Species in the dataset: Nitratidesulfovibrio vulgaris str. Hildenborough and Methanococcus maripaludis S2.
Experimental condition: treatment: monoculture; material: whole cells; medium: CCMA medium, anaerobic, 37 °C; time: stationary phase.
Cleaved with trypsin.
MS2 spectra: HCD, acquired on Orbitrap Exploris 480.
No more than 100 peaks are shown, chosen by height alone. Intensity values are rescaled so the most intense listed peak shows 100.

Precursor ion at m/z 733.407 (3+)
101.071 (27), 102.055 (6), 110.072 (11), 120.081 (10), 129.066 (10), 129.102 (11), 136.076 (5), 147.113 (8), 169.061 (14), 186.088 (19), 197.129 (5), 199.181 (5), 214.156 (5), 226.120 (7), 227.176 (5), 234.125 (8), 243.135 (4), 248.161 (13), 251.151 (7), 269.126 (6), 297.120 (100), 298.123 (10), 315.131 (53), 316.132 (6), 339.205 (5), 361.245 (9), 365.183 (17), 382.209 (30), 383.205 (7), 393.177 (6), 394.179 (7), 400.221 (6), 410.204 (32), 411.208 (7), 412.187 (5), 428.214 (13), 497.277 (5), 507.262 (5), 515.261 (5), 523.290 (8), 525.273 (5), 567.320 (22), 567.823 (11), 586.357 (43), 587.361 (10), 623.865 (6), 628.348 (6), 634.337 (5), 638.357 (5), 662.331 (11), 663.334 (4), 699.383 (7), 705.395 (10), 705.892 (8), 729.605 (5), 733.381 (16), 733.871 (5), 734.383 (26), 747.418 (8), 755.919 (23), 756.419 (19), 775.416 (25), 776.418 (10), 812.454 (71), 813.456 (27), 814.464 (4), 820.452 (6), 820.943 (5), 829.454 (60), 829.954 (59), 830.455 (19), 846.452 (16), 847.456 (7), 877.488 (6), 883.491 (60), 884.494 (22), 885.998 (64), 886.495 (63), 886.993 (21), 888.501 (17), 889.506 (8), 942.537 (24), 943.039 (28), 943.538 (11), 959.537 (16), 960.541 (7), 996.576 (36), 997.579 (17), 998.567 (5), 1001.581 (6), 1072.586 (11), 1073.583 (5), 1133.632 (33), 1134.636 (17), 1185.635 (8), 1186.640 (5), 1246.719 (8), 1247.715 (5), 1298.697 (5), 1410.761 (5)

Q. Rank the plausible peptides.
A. EGQILFTYLHLAPEPQLTK, 99%

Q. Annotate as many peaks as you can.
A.
101.07  Q immonium
102.06  a1
110.07  H immonium
120.08  F immonium
129.10  y1-H2O
136.08  Y immonium
147.11  y1
169.06  b2-H2O
186.09  internal GQ
199.18  internal IL-CO
226.12  internal PQ
227.18  internal IL
248.16  y2
251.15  internal LH
297.12  b3-H2O
298.12  b3-H2O+i
315.13  b3
316.13  b3+i
339.21  internal PQL
361.25  y3
394.18  internal FTY-H2O
400.22  a4
410.20  b4-H2O
411.21  b4-H2O+i
412.19  internal FTY
428.21  b4
515.26  internal TYLH
523.29  b5-H2O
525.27  internal LFTY
567.32  y10²⁺
567.82  y10²⁺+i
586.36  y5
587.36  y5+i
623.87  y11²⁺
705.40  y12²⁺
705.89  y12²⁺+i
755.92  y13²⁺
756.42  y13²⁺+i
812.45  y7
813.46  y7+i
814.46  y7+2i
820.45  y14-H2O²⁺
820.94  y14-NH3²⁺
829.45  y14²⁺
829.95  y14²⁺+i
830.46  y14²⁺+2i
846.45  b15-H2O²⁺
877.49  y15-NH3²⁺
883.49  y8
884.49  y8+i
886.00  y15²⁺
886.50  y15²⁺+i
886.99  y15²⁺+2i
942.54  y16²⁺
943.04  y16²⁺+i
943.54  y16²⁺+2i
996.58  y9
997.58  y9+i
1133.63  y10
1134.64  y10+i
1246.72  y11
1247.72  y11+i

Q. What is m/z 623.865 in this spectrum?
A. m/z 623.865 = y11²⁺; the last 11 residues (LHLAPEPQLTK), charge 2+.